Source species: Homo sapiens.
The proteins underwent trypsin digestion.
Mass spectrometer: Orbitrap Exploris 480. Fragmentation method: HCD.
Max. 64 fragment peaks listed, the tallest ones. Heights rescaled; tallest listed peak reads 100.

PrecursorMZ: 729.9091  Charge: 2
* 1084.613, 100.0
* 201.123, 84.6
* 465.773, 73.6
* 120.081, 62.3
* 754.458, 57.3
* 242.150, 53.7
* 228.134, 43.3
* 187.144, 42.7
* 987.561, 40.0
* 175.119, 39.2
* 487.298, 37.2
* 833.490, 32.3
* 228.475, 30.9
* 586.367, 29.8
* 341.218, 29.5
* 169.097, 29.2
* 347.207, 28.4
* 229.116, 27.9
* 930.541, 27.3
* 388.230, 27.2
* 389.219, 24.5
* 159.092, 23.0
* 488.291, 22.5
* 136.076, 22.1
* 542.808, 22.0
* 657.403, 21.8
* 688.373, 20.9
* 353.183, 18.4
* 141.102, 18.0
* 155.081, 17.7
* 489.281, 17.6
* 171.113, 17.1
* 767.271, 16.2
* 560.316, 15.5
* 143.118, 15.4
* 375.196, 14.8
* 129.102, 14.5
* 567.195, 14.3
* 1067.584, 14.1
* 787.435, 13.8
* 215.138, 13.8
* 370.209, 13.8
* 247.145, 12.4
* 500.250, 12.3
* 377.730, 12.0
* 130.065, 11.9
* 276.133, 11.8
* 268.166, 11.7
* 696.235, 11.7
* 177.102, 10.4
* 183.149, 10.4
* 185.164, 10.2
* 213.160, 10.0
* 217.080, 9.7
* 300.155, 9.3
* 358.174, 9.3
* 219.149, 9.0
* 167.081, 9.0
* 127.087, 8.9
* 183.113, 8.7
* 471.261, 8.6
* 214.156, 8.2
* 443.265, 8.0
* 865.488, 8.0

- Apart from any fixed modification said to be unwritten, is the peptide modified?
  None to report.

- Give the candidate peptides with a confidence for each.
  LGGFPGPPTLFSIR
Match confidence: 99%

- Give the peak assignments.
  y1 (175.119), y7 (833.490), y8 (930.541), y8 2+ (465.773), y9 (987.561), y10 (1084.613), y10 2+ (542.808), b2 (171.113), b3 (228.134), y10-NH3 (1067.584), a2 (143.118), internal GPPT (353.183), immonium F (120.081)